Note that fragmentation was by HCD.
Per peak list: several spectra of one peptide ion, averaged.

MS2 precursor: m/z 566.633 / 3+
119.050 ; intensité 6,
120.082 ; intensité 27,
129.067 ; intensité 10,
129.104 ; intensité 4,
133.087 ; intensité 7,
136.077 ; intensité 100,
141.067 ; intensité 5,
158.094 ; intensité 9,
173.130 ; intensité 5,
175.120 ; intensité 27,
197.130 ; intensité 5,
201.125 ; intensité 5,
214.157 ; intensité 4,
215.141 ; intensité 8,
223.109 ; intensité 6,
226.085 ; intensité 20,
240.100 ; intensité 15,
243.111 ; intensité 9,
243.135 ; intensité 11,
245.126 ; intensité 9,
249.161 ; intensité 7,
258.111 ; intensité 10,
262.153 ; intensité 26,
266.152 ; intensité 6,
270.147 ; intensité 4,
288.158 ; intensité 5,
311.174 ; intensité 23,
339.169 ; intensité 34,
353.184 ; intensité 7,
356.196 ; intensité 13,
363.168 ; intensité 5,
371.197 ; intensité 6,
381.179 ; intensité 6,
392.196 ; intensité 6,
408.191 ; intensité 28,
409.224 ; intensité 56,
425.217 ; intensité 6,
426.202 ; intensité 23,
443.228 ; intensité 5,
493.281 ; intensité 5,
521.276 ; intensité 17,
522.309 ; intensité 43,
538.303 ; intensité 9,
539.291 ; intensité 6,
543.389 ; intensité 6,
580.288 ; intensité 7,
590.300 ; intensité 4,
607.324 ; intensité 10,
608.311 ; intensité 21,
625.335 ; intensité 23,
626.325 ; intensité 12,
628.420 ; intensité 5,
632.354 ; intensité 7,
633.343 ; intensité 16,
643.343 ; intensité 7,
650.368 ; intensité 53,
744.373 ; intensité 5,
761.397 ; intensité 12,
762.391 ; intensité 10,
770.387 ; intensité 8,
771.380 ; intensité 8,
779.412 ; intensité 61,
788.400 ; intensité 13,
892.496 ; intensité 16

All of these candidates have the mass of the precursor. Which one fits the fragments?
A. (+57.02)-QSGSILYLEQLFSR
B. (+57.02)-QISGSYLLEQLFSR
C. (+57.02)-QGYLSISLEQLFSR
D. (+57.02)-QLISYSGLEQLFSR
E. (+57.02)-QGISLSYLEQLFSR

Candidate E: (+57.02)-QGISLSYLEQLFSR. Count of matched b and y ions: 8 for A, 8 for B, 9 for C, 7 for D and 11 for E.

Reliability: 0.99
Fragment ions:
imm F	120.082
imm Y	136.077
a(1)	158.094
internal IS-CO	173.130
y(1)	175.120
internal IS	201.125
internal LE-CO	215.141
b(2)-NH3	226.085
internal EQ-H2O	240.100
b(2)	243.111
internal LE	243.135
y(2)-NH3	245.126
internal EQ	258.111
y(2)	262.153
internal SLS-H2O	270.147
internal SLS	288.158
b(3)-NH3	339.169
internal LEQ-H2O	353.184
b(3)	356.196
internal LEQ	371.197
y(3)-NH3	392.196
y(3)	409.224
b(4)-H2O	425.217
b(4)-NH3	426.202
b(4)	443.228
y(4)	522.309
b(5)-H2O	538.303
b(5)-NH3	539.291
b(6)-H2O	625.335
b(6)-NH3	626.325
y(5)-H2O	632.354
y(5)-NH3	633.343
b(6)	643.343
y(5)	650.368
y(6)-H2O	761.397
y(6)-NH3	762.391
y(6)	779.412
b(7)-H2O	788.400
y(7)	892.496